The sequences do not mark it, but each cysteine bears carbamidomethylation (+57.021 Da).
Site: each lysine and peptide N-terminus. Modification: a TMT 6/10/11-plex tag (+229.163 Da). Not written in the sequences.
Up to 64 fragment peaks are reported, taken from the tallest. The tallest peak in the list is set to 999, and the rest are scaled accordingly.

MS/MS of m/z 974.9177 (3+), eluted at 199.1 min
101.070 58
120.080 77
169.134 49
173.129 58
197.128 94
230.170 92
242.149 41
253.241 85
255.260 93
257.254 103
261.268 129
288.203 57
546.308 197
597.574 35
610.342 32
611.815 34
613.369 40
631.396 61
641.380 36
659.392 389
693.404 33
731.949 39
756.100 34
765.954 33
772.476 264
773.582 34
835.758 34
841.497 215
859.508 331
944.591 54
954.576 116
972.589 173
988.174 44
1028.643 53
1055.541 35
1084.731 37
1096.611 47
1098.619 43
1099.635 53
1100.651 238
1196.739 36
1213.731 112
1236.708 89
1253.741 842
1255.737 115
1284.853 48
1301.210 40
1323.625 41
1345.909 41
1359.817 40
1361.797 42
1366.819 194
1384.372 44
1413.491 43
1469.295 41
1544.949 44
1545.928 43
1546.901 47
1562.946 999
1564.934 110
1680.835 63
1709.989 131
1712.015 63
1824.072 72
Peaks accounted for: {"101.070": "immonium Q", "120.080": "immonium F", "169.134": "PV-CO internal", "197.128": "PV internal", "230.170": "whole tag", "242.149": "IQ internal", "288.203": "y2", "546.308": "b3", "613.369": "y5", "631.396": "a4", "641.380": "b4-H2O", "659.392": "b4", "772.476": "b5", "841.497": "b6-H2O", "859.508": "b6", "944.591": "a7", "954.576": "b7-H2O", "972.589": "b7", "1100.651": "b8", "1213.731": "b9", "1236.708": "y9-NH3", "1253.741": "y9", "1366.819": "y10", "1544.949": "y12-H2O", "1545.928": "y12-NH3", "1562.946": "y12"}
Possible peptides:
1) TTNIISIQLFPVIPEGKPVELR (99%)
Calculated mass: 2921.7360 Da | Matched intensity: 70% | Backbone bonds with an ion: 12 of 21 | From protein: SCO-spondin (MGAL_10B040589, A0A8B6DPQ0) | Residues: 2730-2751 | Protein's organism: Mytilus galloprovincialis | Precursor neutral mass: 2921.731 Da | Order taken from the database: T1-N3, P11-V12, P14-K17, P18-E20, L21-R22

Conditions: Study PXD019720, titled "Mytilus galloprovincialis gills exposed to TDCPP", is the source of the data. Sampled organism(s): Mytilus galloprovincialis. Protease for the digest: trypsin. The data come from LTQ Orbitrap Elite.